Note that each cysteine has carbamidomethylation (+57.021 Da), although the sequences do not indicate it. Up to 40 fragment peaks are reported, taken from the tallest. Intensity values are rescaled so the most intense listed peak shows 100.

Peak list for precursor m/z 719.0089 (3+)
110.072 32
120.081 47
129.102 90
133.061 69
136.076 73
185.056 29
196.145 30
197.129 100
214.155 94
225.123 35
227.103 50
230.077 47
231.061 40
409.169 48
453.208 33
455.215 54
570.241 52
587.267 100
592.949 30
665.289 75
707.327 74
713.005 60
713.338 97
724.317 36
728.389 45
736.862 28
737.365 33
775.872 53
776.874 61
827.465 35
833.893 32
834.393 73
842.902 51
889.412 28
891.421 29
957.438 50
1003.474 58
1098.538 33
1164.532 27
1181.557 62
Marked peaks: 133.06: y_1 | 587.27: y_5 | 1181.56: y_10 | 736.86: y_12^2 | 842.90: y_14^2 | 957.44: y_16^2 | 230.08: y_2-18 | 231.06: y_2-17 | 570.24: y_5-17 | 1164.53: y_10-17 | 833.89: y_14-18^2 | 834.39: y_14-17^2 | 225.12: b_2-17 | 453.21: b_4-18 | 665.29: b_6-18 | 775.87: b_13-18^2 | 889.41: b_15-17^2 | 1003.47: b_17-17^2 | 214.16: a_2 | 713.01: precursor-18^3 | 713.34: precursor-17^3 | 227.10: PE internal | 455.22: PEID internal | 110.07: Imm-H | 136.08: Imm-Y | 737.37: y_12^2 isotope
Hits:
- QIDNPDYKGTWIHPEIDN (90%)
Chemical formula: C96H139N25O32
Calculated monoisotopic mass: 2154.0018 Da
Precursor error: +1.4 ppm
Measured neutral mass: 2154.005 Da

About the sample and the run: In terms of species, the sample is from Homo sapiens. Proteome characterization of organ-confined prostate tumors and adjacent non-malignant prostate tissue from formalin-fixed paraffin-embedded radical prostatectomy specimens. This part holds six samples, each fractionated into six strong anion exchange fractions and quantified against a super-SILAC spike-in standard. Sample details: material: prostate tissue, FFPE radical prostatectomy; extract: whole cell protein extract, FASP digest; method: super-SILAC spike-in, SAX fractionation, Q Exactive. Precursors were fragmented using HCD.